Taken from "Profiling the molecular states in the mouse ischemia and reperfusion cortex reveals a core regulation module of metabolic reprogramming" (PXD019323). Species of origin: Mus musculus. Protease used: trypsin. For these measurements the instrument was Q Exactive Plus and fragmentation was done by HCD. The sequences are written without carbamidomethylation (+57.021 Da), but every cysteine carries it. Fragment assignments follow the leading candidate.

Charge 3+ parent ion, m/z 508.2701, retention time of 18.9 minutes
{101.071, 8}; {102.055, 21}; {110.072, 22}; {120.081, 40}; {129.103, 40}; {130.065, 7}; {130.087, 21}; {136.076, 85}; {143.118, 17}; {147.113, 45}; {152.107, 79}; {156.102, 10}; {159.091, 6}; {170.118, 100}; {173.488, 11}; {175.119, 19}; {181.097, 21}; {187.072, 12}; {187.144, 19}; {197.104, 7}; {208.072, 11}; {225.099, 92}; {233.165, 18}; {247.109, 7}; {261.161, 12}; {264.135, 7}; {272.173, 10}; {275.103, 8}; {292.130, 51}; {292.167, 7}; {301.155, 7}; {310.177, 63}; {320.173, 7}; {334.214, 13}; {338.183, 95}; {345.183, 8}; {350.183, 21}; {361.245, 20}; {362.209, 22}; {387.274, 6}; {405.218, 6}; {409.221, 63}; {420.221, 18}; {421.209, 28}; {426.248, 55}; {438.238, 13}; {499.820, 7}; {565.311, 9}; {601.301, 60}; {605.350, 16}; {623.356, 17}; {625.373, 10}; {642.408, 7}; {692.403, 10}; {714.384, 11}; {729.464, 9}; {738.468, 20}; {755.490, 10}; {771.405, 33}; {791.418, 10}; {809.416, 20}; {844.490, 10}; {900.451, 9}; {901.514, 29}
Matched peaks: [(101.071, "immonium Q"), (102.055, "immonium E"), (110.072, "immonium H"), (129.103, "y1-18"), (130.087, "y1-17"), (136.076, "immonium Y"), (147.113, "y1"), (187.072, "internal EG"), (197.104, "a2"), (225.099, "b2"), (264.135, "internal YQ-28"), (292.130, "internal YQ"), (292.167, "y2-18"), (301.155, "y4(2+)"), (310.177, "y2"), (320.173, "b3-18"), (338.183, "b3"), (405.218, "internal LYQ"), (409.221, "b4"), (421.209, "y3-17"), (438.238, "y3"), (601.301, "y4"), (623.356, "b5"), (714.384, "y5"), (771.405, "y6"), (809.416, "b7"), (900.451, "y7")]
Rank 1: SHLAK(hib)EGLYQYK - probable, 90%
Modifications: hydroxyisobutyrylation on K5 | Monoisotopic mass: 1521.7827 Da | Error: +3.8 ppm | Backbone bonds with an ion: 10 of 11 | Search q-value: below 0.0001 | Protein's organism: Mus musculus | Residues the ladder does not order: S1-H2